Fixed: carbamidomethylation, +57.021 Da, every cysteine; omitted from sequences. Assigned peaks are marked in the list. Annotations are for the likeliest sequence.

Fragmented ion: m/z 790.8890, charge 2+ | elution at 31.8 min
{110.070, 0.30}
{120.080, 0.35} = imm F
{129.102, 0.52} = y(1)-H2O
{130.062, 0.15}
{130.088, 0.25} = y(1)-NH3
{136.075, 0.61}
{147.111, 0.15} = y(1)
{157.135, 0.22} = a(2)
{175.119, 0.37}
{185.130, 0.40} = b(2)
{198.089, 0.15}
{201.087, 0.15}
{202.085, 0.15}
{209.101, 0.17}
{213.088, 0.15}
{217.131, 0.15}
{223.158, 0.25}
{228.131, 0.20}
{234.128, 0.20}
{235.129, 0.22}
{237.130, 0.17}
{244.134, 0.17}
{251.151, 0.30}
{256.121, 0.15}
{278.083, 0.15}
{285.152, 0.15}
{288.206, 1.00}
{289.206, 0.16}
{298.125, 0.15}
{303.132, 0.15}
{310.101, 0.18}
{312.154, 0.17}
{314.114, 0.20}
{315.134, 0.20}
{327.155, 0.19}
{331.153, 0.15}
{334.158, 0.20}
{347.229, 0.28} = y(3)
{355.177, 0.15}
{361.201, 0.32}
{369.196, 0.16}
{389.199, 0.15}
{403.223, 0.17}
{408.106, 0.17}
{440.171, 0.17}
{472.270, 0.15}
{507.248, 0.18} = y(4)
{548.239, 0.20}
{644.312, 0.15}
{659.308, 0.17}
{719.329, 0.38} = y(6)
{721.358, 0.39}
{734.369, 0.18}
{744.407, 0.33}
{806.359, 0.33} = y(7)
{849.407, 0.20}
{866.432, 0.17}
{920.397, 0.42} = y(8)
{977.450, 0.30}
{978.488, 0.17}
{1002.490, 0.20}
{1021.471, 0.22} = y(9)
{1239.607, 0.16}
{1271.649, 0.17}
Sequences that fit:
1. ALVEFTNSPDCLSK - high, 99%
Modified residues: only the fixed ones | Elemental formula: C68H109N17O24S | Monoisotopic mass: 1579.7552 Da | Intensity explained: 25% | Bonds covered: 8 of 13 | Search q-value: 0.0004 | Protein: Exportin 7 (XPO7, U3KN70) | Precursor neutral mass: 1579.763 Da

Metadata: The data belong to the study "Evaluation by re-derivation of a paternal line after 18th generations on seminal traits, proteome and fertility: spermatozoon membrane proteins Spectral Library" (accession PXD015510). The analysed material came from Oryctolagus cuniculus cuniculus. Sample details: strain: paternal line R; material: spermatozoa. Digested with trypsin. Tandem mass spectra were obtained on TripleTOF 5600.